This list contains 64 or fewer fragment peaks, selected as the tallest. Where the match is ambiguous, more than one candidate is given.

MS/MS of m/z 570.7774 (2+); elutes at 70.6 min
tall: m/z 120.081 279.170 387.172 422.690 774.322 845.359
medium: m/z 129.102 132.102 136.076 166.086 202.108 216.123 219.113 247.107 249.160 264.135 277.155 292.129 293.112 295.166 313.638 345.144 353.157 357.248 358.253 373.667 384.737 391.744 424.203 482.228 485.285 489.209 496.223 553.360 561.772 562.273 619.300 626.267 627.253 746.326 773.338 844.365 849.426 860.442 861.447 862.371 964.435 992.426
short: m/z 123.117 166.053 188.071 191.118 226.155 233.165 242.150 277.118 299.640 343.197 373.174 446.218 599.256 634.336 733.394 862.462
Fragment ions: {"Imm-F": 120.081, "y1": 132.102, "Imm-Y": 136.076, "internal FA-CO": 191.118, "internal FA": 219.113, "a2": 264.135, "y2": 279.170, "b2": 292.129, "b5-H2O²⁺": 313.638, "internal SQH": 353.157, "b6-H2O²⁺": 387.172, "b7-H2O²⁺": 422.690, "b4-H2O": 489.209, "b8-H2O²⁺": 496.223, "parent-H2O²⁺": 561.772, "parent-H2O²⁺ isotope": 562.273, "b5-H2O": 626.267, "b5-NH3": 627.253, "y5": 634.336, "b6-H2O": 773.338, "b6-NH3": 774.322, "b7-NH3": 845.359, "y7": 849.426, "b8-NH3": 992.426}
Leading candidate: QYSQHFAFI (prob. 0.98)
Modified residues: none; Theoretical neutral mass: 1139.5400 Da; Precursor error: +0.2 ppm; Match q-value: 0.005; Species: Homo sapiens; Measured neutral mass: 1139.540 Da; Stretches of unproven order: Q1-Y2, S3-Q4, H5-A7

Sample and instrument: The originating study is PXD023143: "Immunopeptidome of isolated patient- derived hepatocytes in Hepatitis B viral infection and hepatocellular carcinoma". The biological source of the sample is Homo sapiens. Recorded for this sample: extract: HLA-I bound peptides (immunoprecipitation). Was there a digestion step? No, the peptides were measured without protease treatment. Which instrument and fragmentation? Orbitrap Fusion Lumos and HCD.